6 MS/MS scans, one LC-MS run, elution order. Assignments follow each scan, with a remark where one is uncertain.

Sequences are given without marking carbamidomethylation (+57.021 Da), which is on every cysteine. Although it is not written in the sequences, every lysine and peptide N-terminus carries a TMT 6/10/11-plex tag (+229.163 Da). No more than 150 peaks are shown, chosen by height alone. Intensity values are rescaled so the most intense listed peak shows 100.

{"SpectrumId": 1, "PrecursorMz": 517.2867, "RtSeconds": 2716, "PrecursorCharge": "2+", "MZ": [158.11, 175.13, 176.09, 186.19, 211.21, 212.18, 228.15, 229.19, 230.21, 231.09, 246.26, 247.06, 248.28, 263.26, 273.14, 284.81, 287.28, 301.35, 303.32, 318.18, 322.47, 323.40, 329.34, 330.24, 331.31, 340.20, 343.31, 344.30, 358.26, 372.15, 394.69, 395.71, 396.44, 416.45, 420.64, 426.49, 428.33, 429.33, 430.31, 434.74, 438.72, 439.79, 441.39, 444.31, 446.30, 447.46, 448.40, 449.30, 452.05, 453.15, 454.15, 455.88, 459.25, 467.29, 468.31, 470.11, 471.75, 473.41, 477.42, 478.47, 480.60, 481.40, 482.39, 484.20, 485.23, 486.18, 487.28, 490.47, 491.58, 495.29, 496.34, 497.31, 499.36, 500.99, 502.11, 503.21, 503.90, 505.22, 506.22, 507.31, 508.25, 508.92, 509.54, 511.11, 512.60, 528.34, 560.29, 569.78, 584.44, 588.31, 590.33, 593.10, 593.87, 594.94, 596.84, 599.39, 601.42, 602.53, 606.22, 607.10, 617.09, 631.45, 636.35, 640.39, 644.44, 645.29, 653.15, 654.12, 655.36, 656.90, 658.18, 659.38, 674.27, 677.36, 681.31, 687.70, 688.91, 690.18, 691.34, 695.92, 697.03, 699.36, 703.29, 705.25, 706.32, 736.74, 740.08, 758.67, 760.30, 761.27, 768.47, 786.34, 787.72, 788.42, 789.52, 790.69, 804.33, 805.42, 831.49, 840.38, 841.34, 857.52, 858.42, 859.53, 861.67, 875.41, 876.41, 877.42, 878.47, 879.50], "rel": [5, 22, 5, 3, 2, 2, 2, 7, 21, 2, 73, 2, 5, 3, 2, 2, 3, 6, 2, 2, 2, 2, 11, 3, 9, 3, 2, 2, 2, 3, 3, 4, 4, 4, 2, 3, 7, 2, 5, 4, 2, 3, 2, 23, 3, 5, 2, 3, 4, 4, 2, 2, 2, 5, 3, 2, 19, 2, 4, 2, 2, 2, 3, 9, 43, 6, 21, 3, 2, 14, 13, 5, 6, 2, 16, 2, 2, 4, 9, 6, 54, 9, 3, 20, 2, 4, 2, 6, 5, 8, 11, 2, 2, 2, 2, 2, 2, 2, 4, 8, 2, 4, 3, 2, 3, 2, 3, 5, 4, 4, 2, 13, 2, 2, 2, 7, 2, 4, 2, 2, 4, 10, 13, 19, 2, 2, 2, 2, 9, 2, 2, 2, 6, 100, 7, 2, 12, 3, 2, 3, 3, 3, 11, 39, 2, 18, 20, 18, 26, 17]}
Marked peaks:
* 175.13 = y1 +R
* 246.26 = y2 +A
* 446.30 = y4 +AE
* 705.25 = y6 +VC
* 329.34 = b1 +V
* 588.31 = b3 +VC
* 659.38 = b4 +A
* 788.42 = b5 +E
* 859.53 = b6 +A
* 301.35 = a1
* 508.25 = p-H2O(2+)
* 706.32 = y6 13C
* 789.52 = b5 13C
Top hit: VVCAEAR
Match probability: 85%
Alternatives: -
Modified residues: only the fixed ones; Calculated monoisotopic mass: 1032.5589 Da; Explained intensity: 33%; Bond coverage: 5 of 6; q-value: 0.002; From protein: adenine phosphoribosyltransferase (PAPYR_262, A0ABQ8V1S0); Location: 56-62

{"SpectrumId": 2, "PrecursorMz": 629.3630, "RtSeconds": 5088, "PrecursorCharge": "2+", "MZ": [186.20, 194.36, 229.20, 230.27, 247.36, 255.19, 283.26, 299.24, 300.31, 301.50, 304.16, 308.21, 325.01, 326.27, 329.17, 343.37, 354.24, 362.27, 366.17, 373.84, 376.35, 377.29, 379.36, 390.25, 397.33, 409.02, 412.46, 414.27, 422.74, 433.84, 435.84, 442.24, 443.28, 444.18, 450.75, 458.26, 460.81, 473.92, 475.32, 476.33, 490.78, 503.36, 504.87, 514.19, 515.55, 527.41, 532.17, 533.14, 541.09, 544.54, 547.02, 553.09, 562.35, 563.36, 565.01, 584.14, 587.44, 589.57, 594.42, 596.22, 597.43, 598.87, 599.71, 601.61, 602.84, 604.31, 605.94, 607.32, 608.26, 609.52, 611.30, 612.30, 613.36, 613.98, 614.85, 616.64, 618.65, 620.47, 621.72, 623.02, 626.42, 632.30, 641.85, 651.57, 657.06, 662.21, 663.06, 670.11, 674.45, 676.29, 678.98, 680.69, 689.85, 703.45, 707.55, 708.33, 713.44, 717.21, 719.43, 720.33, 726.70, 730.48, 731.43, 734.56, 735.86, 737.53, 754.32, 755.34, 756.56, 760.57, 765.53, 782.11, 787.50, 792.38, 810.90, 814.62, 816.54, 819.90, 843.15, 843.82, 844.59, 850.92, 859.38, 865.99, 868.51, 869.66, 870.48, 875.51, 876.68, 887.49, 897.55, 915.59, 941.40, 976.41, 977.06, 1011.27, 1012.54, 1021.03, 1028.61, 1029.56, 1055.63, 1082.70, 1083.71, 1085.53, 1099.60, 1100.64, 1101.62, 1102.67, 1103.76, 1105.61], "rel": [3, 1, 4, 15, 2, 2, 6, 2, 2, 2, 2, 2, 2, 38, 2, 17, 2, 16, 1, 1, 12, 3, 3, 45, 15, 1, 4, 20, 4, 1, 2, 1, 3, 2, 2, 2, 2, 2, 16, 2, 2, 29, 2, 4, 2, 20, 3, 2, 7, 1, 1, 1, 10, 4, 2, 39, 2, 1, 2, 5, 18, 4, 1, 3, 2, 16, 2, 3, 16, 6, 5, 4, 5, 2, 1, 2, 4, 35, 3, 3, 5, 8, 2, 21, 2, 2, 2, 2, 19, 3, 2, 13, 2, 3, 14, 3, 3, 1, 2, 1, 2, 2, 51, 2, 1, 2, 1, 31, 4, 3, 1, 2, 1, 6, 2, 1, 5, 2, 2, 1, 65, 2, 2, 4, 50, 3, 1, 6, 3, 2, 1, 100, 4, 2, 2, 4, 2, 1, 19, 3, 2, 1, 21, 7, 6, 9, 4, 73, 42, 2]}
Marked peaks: -
Top hit: no peptide assigned

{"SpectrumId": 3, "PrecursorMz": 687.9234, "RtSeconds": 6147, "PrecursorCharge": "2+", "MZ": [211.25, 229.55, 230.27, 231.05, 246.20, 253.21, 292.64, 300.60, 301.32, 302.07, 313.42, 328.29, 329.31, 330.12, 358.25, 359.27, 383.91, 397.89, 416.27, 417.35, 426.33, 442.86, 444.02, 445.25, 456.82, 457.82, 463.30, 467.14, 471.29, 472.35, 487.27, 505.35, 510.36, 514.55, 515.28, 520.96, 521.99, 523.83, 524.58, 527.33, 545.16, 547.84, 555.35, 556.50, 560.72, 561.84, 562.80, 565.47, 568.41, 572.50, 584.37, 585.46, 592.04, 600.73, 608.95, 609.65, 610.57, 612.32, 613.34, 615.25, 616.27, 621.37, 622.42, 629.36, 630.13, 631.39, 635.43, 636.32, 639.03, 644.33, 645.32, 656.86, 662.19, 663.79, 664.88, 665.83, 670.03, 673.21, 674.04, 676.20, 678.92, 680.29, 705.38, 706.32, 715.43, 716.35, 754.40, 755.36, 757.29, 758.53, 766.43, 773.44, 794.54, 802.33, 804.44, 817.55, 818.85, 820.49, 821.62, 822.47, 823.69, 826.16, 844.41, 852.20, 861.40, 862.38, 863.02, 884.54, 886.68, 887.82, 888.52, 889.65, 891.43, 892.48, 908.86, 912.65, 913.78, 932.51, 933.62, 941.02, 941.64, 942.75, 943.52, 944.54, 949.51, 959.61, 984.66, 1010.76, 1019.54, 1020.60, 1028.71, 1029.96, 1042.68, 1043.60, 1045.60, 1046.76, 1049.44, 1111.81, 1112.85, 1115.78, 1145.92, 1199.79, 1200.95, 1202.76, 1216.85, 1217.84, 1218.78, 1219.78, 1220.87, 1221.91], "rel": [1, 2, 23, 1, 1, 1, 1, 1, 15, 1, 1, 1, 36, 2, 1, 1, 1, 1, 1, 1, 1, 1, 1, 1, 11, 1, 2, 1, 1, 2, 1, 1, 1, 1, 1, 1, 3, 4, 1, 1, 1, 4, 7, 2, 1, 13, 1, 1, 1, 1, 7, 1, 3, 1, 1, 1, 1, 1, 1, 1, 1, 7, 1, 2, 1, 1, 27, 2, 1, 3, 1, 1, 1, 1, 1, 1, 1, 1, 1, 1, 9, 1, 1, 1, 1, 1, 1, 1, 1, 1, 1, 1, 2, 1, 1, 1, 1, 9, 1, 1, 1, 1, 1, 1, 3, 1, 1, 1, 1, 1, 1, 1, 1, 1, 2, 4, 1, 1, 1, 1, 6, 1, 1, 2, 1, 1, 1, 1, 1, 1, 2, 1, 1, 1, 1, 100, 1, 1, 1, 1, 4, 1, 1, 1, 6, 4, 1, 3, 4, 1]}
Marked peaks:
* 820.49 = y5
* 1046.76 = y7 +PE
* 523.83 = y7(2+)
* 329.31 = b1 +V
* 555.35 = b3 +PE
* 912.65 = b4 +K
* 456.82 = b4(2+)
* 561.84 = b6(2+) +PL
* 635.43 = b7(2+) +F
* 301.32 = a1
* 678.92 = p-H2O(2+)
* 556.50 = b3 13C
* 821.62 = y5 13C
* 913.78 = b4 13C
Top hit: VPEKPLFS
Match probability: 80%
Alternatives: -

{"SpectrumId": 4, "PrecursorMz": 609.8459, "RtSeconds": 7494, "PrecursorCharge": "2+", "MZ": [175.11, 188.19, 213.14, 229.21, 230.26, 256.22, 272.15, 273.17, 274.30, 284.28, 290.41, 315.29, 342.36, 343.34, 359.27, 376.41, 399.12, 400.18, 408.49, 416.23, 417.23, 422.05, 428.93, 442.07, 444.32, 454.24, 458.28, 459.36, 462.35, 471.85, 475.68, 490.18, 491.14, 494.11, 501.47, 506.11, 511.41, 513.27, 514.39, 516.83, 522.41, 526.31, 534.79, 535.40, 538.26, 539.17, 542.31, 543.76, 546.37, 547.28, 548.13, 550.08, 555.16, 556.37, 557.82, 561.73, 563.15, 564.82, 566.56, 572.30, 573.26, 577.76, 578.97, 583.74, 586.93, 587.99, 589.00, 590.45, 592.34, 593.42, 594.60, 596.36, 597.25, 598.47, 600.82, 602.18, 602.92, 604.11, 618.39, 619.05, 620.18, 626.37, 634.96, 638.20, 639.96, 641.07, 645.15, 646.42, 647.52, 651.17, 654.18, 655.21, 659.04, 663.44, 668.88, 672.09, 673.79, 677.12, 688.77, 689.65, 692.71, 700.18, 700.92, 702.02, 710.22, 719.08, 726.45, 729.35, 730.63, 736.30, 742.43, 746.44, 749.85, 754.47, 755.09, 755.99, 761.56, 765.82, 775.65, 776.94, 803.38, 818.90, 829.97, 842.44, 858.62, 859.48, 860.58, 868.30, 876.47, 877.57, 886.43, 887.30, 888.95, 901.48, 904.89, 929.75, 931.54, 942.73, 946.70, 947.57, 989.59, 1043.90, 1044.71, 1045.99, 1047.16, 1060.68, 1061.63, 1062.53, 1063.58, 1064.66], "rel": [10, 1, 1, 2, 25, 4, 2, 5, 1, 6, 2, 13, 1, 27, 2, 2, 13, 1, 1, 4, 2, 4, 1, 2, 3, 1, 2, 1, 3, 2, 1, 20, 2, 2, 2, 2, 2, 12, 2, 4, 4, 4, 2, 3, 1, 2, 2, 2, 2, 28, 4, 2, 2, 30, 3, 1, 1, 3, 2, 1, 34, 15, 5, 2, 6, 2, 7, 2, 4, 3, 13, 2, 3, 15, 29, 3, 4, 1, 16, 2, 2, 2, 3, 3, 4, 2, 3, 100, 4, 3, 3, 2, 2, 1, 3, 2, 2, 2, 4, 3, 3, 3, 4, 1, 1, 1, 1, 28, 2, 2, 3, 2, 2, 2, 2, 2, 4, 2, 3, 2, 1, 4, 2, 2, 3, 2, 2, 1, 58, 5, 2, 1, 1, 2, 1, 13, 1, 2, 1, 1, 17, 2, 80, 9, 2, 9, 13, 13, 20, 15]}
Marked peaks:
* 175.11 = y1 +R
* 573.26 = y4 +PWD
* 729.35 = y6 +GV
* 876.47 = y7 +F
* 343.34 = b1 +L
* 490.18 = b2 +F
* 547.28 = b3 +G
* 646.42 = b4 +V
* 1044.71 = b7 +PWD
* 458.28 = y3-H2O
* 315.29 = a1
* 462.35 = a2
* 618.39 = a4
* 600.82 = p-H2O(2+)
* 491.14 = b2 13C
* 548.13 = b3 13C
* 647.52 = b4 13C
* 877.57 = y7 13C
Top hit: LFGVPWDR
Match probability: 90%
Alternatives: -
Modified residues: only the fixed ones; Calculated monoisotopic mass: 1217.6760 Da; Explained intensity: 48%; Bond coverage: 5 of 7; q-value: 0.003; From protein: Cap-specific mRNA (nucleoside-2'-O-)-methyltransferase 2 (PAPYR_7703, A0ABQ8UHI6); Location: 267-274

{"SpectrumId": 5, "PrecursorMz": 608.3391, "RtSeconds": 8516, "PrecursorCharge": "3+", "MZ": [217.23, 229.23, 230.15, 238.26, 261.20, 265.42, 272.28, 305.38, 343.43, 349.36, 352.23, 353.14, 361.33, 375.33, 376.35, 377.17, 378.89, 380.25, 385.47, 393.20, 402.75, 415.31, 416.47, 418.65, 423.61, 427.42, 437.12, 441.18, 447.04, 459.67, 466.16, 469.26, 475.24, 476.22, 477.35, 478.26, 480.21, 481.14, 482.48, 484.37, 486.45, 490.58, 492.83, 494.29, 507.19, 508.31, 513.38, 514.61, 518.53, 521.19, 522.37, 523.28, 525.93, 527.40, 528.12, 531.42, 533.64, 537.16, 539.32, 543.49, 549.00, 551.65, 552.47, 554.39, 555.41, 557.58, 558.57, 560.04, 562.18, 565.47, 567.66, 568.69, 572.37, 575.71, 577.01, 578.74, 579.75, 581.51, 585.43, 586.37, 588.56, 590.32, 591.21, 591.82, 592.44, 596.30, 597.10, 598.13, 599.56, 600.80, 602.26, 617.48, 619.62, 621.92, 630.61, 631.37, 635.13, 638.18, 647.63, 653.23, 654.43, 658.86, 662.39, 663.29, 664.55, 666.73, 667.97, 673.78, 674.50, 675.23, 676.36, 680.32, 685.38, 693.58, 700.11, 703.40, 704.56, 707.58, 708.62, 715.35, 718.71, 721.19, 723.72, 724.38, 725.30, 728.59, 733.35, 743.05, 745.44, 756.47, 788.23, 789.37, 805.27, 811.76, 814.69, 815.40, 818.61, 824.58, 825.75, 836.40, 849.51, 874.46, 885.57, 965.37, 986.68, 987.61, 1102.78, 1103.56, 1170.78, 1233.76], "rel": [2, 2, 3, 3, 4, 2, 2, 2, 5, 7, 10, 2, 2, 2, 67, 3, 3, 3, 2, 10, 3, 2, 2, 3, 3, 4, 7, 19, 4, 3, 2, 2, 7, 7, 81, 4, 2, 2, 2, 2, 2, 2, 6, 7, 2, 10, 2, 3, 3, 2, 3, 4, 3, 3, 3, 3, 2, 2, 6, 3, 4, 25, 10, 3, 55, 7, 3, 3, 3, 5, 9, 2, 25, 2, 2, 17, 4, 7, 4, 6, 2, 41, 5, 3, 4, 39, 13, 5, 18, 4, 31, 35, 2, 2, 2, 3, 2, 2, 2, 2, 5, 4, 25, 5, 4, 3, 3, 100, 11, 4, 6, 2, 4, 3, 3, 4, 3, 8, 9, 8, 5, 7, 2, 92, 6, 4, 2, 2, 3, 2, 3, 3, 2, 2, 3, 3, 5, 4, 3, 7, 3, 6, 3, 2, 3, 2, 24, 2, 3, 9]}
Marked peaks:
* 376.35 = y1 +K
* 477.35 = y2 +T
* 590.32 = y3 +L
* 662.39 = b4
* 874.46 = b6 +PD
* 1102.78 = b8 +LD
* 551.65 = b8(2+)
* 1233.76 = b9 +M
* 617.48 = b9(2+)
* 673.78 = b10(2+) +L
* 724.38 = b11(2+) +T
* 715.35 = b11-H2O(2+)
* 572.37 = y3-H2O or y8-H2O(2+)
* 602.26 = p-H2O(3+)
* 377.17 = y1 13C
* 478.26 = y2 13C
* 591.21 = y3 13C
* 663.29 = b4 13C
Top hit: GEVFPDLDMLTK
Match probability: 99%
Alternatives: -
Modified residues: only the fixed ones; Calculated monoisotopic mass: 1821.9952 Da; Explained intensity: 48%; Bond coverage: 6 of 11; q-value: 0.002; From protein: Box H/ACA snoRNP assembly protein Shq1 (PAPYR_10360, A0ABQ8U8T7); Location: 82-93

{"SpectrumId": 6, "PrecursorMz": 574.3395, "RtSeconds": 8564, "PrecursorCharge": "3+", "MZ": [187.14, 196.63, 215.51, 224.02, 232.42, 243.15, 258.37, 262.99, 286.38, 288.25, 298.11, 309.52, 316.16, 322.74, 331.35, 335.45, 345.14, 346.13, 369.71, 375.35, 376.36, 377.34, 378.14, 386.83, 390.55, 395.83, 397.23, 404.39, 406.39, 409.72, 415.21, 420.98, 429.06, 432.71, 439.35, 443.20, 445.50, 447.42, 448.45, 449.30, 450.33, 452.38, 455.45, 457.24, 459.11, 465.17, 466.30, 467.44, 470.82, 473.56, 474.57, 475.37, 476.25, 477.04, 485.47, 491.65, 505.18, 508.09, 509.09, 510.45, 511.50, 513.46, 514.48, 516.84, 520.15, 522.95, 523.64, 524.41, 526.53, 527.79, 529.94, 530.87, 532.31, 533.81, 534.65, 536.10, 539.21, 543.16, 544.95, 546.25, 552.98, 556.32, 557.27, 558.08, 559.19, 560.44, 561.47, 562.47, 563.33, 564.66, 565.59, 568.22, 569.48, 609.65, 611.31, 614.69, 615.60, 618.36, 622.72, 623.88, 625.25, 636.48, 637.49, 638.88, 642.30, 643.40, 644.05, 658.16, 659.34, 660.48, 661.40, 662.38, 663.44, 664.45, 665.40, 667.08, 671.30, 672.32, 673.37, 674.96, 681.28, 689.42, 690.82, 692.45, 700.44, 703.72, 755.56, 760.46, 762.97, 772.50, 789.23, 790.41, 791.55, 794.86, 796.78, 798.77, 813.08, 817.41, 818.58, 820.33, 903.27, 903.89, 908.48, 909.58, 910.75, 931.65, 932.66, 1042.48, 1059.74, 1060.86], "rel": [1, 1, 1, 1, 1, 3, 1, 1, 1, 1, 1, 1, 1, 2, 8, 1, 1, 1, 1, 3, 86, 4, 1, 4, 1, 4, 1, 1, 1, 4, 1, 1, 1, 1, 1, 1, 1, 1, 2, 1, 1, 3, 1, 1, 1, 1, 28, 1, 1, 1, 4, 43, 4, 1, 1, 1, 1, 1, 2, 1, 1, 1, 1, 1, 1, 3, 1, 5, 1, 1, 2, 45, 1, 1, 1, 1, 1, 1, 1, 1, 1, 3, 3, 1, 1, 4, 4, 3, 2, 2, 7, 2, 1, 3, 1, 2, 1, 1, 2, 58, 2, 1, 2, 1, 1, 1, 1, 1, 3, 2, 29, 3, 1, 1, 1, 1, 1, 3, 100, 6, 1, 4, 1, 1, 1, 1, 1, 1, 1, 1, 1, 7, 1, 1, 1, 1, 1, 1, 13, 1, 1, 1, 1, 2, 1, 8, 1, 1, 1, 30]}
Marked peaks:
* 376.36 = y1 +K
* 475.37 = y2 +V
* 661.40 = y3 +W
* 331.35 = y3(2+)
* 790.41 = y4 +E
* 395.83 = y4(2+)
* 452.38 = y5(2+) +I
* 689.42 = b5
* 818.58 = b6 +E
* 931.65 = b7 +I
* 466.30 = b7(2+)
* 1060.86 = b8 +E
* 530.87 = b8(2+)
* 623.88 = b9(2+) +W
* 673.37 = b10(2+) +V
* 377.34 = y1 13C
* 476.25 = y2 13C
* 662.38 = y3 13C
* 791.55 = y4 13C
* 932.66 = b7 13C
Top hit: GAFLAEIEWVK
Match probability: 99%
Alternatives: -
Modified residues: only the fixed ones; Calculated monoisotopic mass: 1719.9965 Da; Explained intensity: 74%; Bond coverage: 6 of 10; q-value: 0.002; From protein: N-alpha-acetyltransferase 25 (PAPYR_5013, A0ABQ8UIZ6); Location: 352-362

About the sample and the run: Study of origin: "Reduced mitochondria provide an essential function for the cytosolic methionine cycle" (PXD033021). The sample analysed here came from Paratrimastix pyriformis. Recorded for this sample: material: cells; tmt channels: differential centrifugation subcellular fractions (LOPIT). The proteins had been digested by trypsin. Fragmentation by CID; spectra measured on Orbitrap Fusion. Fragments were measured at unit resolution, so match them within 0.5 m/z.